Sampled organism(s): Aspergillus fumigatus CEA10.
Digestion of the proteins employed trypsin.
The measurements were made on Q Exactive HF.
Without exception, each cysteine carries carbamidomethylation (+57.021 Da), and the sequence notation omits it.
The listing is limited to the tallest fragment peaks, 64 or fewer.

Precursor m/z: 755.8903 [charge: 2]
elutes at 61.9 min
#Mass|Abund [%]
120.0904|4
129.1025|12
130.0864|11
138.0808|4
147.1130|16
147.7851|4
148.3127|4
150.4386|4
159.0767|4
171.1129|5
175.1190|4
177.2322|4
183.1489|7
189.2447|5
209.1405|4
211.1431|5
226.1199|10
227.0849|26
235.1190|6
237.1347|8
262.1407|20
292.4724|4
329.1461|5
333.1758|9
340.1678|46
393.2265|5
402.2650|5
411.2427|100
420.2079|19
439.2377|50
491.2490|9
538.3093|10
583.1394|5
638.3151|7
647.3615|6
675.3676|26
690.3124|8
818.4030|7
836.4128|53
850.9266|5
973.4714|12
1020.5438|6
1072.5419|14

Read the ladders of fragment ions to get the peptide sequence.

A neutral mass of 1509.766 Da follows from the precursor at m/z 755.8903 with charge 2+.

Reading from the C-terminal end, the y series starts at water plus a proton (19.018):
y1 147.1130: +128.0952 = K
y2 262.1407: +115.0277 = D
y3 333.1758: +71.0351 = A
y4 420.2079: +87.0321 = S
y5 491.2490: +71.0411 = A
y6 638.3151: +147.0661 = F
y8 836.4128: +198.0977 = a gap that could be P + T
y9 973.4714: +137.0586 = H
y10 1072.5419: +99.0705 = V
Step from the final y ion to the whole peptide (MH+): 438.23 = residues left unassigned

The b ladder begins at 1.007 (a proton) and is read from the N-terminus:
b ion 340.1678: +339.1605 = residues left unassigned
b ion 439.2377: +99.0699 = V
b ion 675.3676: +236.1299 = a gap that could be H + V
b ion 1020.5438: +345.1762 = residues left unassigned

These singly charged ions give only part of the sequence: <339.1605>VVH<198.0977>FASADK.

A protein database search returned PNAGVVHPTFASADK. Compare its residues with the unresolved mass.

The gap of 339.1605 is PNAG, calculated 339.154.
The gap of 198.0977 is PT, calculated 198.100.
The peptide's calculated mass is 1509.758 Da.

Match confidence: fairly confident
Interpreted peaks: 147.1130 = y1 | 262.1407 = y2 | 333.1758 = y3 | 420.2079 = y4 | 491.2490 = y5 | 638.3151 = y6 | 836.4128 = y8 | 973.4714 = y9 | 1072.5419 = y10 | 340.1678 = b4 | 439.2377 = b5 | 675.3676 = b7 | 1020.5438 = b10 | 129.1025 = y1-H2O | 130.0864 = y1-NH3 | 818.4030 = y8-H2O | 647.3615 = a7 | 159.0767 = internal-AS | 209.1405 = internal-VH-CO | 235.1190 = internal-HP | 237.1347 = internal-VH | 393.2265 = internal-GVVH